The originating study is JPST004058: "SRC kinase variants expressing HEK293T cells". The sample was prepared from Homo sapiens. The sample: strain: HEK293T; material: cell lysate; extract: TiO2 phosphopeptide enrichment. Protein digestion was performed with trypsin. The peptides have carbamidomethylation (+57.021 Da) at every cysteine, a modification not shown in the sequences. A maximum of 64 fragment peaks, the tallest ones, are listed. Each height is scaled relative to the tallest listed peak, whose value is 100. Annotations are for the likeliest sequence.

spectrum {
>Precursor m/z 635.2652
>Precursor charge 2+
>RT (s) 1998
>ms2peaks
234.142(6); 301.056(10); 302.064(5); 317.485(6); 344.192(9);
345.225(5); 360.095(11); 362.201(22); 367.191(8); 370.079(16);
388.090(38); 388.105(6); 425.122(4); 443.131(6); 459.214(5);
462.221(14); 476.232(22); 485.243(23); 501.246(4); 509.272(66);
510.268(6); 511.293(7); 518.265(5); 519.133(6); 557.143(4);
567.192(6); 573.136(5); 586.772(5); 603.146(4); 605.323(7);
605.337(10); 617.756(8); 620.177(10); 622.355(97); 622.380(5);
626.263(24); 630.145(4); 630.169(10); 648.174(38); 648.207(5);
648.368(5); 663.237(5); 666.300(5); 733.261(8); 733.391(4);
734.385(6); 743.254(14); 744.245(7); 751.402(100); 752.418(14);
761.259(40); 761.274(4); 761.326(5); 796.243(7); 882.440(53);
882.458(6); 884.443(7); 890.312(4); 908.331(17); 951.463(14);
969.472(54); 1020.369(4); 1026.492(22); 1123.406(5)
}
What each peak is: 234.14 y2, 362.20 y3, 509.27 y4, 622.36 y5, 751.40 y6, 882.44 y7, 969.47 y8, 485.24 y8 2+, 1026.49 y9, 301.06 b2, 388.09 b3, 519.13 b4, 648.17 b5, 761.26 b6, 908.33 b7, 1123.41 b9, 344.19 y3-H2O, 605.32 y5-NH3, 733.39 y6-H2O, 734.39 y6-NH3, 367.19 y6-H2O 2+, 951.46 y8-H2O, 476.23 y8-H2O 2+, 370.08 b3-H2O, 630.17 b5-H2O, 743.25 b6-H2O, 890.31 b7-H2O, 360.10 a3, 620.18 a5, 733.26 a6, 626.26 precursor-H2O 2+
Matches:
#1 Y(ph)GSMEIFQSK [99%]
Mass error: +0.8 ppm
Intensity explained: 79%
Bond coverage: 9 of 9
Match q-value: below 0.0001
Neutral mass: 1268.516 Da